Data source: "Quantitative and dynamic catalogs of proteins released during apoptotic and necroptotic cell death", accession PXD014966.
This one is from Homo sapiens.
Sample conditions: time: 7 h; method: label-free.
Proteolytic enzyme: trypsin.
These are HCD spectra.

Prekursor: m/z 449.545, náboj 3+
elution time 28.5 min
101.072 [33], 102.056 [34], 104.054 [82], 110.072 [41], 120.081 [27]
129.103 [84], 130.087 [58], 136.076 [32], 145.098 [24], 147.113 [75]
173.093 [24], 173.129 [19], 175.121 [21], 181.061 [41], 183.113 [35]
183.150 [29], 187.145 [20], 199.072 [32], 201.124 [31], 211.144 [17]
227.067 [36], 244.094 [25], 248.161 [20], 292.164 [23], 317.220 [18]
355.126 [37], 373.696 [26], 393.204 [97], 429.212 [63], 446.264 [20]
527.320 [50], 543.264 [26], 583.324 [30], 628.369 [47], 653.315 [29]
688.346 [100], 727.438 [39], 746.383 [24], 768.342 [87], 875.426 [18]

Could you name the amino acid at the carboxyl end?
Lysine, i.e. K.

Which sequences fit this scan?
EDQVEYHEGLK, probability 99%

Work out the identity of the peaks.
147.113 (y1+); 317.220 (y3+); 446.264 (y4+); 583.324 (y5+); 292.164 (y5++); 746.383 (y6+); 373.696 (y6++); 875.426 (y7+); 129.103 (y1-H2O+); 130.087 (y1-NH3+); 429.212 (y7-H2O++); 543.264 (y9-NH3++); 227.067 (b2-H2O+); 355.126 (b3-H2O+); 102.056 (a1+); 101.072 (imm. Q); 110.072 (imm. H); 136.076 (imm. Y)

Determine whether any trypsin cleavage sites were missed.
There are none.

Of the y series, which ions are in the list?
y1, y3, y4, y5, y6 and y7.

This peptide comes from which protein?
Dedicator of cytokinesis protein 11 (DOCK11, Q5JSL3), residues 2007 to 2017.

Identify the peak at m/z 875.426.
The ion at m/z 875.426 is y7+, corresponding to the last 7 residues (EYHEGLK), charge 1+.